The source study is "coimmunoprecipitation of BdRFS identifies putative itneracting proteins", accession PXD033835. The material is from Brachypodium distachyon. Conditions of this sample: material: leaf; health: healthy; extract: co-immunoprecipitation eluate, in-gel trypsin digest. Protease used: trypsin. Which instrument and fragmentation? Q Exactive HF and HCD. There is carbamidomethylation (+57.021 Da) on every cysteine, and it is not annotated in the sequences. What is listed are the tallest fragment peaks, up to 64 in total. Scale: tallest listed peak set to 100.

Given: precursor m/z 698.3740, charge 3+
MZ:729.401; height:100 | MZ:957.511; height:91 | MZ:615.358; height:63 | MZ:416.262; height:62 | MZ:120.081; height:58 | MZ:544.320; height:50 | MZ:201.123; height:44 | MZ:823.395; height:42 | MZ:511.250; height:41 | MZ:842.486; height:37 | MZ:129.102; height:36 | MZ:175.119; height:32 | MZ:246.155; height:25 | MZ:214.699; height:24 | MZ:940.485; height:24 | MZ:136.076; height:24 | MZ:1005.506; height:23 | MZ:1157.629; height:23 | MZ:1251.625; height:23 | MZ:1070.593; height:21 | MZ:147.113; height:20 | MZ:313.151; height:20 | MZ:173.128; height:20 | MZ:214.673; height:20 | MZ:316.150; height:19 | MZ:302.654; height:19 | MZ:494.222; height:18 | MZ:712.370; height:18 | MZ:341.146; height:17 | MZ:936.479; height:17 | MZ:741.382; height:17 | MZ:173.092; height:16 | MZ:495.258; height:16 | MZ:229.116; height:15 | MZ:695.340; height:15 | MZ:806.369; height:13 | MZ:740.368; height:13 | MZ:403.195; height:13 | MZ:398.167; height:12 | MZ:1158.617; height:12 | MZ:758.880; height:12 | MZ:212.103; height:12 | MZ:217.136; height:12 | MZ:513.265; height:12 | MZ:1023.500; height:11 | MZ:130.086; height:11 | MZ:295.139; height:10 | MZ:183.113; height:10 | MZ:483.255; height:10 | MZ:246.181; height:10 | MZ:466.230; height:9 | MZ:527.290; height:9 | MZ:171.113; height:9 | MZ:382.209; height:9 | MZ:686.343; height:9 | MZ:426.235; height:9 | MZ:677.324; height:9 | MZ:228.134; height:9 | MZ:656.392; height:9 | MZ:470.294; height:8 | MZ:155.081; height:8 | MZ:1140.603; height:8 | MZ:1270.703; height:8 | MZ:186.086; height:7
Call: IGPNEPSQLSIDLNAQGLAR
Estimated probability: 99%
Mods: none
Theoretical neutral mass: 2092.0913 Da
Error: +4.2 ppm
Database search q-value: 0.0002
Protein: Fructose-bisphosphate aldolase (LOC100825584, I1HUD0)
Marked peaks: y7 = 729.401; y9 = 957.511; y6 = 615.358; y4 = 416.262; y5 = 544.320; internal-LS = 201.123; b8 = 823.395; b5 = 511.250; y8 = 842.486; y1 = 175.119; y2 = 246.155; y9-NH3 = 940.485; b10-H2O = 1005.506; y11 = 1157.629; b12 = 1251.625; y10 = 1070.593; internal-PSQ = 313.151; internal-LS-CO = 173.128; internal-SID = 316.150; b5-NH3 = 494.222; y7-NH3 = 712.370; internal-PNE = 341.146; b9 = 936.479; internal-ID = 229.116; b7 = 695.340; b8-NH3 = 806.369; internal-GPNE = 398.167; internal-PN = 212.103; internal-PSQLS = 513.265; internal-PSQ-H2O = 295.139; internal-LS-H2O = 183.113; a5 = 483.255; y5-NH3 = 527.290; b2 = 171.113; b4 = 382.209; internal-PSQL = 426.235; b7-H2O = 677.324; internal-LN = 228.134; internal-GP = 155.081; y11-NH3 = 1140.603; y12 = 1270.703; internal-NA = 186.086